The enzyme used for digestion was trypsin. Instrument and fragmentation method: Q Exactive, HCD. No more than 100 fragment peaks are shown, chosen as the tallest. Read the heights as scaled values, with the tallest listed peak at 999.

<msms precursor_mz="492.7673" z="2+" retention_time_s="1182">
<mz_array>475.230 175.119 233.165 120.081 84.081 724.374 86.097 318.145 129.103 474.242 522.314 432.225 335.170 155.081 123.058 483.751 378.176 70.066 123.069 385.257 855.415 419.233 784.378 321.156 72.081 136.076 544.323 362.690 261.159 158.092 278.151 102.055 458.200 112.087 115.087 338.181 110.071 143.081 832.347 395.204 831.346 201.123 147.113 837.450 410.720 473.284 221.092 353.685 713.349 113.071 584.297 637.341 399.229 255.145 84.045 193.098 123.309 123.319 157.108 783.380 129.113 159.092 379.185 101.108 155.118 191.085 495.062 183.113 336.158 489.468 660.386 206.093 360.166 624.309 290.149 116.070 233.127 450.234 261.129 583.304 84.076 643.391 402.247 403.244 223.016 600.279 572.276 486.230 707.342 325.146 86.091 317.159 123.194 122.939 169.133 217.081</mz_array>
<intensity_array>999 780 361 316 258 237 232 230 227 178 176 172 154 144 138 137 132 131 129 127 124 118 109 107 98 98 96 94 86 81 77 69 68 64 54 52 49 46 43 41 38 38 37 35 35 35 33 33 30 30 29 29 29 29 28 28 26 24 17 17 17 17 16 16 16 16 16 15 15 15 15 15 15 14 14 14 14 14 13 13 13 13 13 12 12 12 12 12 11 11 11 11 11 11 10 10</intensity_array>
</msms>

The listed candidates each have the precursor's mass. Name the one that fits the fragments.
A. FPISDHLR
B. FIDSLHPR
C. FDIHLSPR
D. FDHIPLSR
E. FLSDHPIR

Choose E, FLSDHPIR. b and y ion matches: 3 for A, 8 for B, 4 for C, 3 for D and 10 for E.

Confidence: 99%
Interpreted peaks: 175.119 (y1); 385.257 (y3); 522.314 (y4); 637.341 (y5); 724.374 (y6); 362.690 (y6++); 837.450 (y7); 419.233 (y7++); 261.159 (b2); 600.279 (b5); 157.108 (y1-H2O); 158.092 (y1-NH3); 707.342 (y6-NH3); 353.685 (y6-H2O++); 410.720 (y7-NH3++); 233.165 (a2); 70.066 (P immonium); 86.097 (L/I immonium); 110.071 (H immonium); 112.087 (R-NH3 immonium); 120.081 (F immonium); 129.113 (R immonium)